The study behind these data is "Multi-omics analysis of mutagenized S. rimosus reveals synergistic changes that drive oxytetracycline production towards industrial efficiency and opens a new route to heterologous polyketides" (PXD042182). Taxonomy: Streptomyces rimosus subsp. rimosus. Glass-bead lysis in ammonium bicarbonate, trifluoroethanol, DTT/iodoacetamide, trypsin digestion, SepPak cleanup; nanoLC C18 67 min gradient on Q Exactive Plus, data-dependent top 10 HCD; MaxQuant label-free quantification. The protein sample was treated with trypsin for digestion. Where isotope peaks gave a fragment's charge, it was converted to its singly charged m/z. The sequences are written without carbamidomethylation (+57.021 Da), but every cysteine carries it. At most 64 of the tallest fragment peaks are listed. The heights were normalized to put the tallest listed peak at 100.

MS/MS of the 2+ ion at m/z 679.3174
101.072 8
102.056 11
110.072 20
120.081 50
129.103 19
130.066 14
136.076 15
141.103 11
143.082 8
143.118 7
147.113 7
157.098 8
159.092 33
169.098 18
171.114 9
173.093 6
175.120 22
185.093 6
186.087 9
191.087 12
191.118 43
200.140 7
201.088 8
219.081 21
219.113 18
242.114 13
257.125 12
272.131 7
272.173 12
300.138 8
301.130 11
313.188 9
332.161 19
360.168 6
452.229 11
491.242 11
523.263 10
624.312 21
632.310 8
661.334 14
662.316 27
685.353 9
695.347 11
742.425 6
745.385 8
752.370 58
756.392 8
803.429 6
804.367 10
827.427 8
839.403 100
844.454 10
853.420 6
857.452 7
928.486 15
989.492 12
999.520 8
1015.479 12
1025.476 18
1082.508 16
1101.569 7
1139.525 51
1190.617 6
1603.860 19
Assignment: AFGGWSGATAYNR
ID confidence: firm, 99%
Other contenders: none in contention
Molecular formula: C61H84N18O18
Monoisotopic mass: 1356.6211 Da
Precursor error: -0.6 ppm
Explained intensity: 49%
Protein match: NAD/NADP-dependent betaine aldehyde dehydrogenase (betB1, A0ABY3Z0Z9)
Position in protein: 59-71
Measured neutral mass: 1356.620 Da
Residues the ladder does not order: A1-F2, Y11-N12
Matched peaks:
120.081 immonium F
136.076 immonium Y
159.092 immonium W
173.093 int AT
175.120 y1
191.118 a2
219.113 b2
301.130 int GGW
452.229 y3
523.263 y4
624.312 y5
695.347 y6
752.370 y7
839.403 y8
1025.476 y9
1082.508 y10
1139.525 y11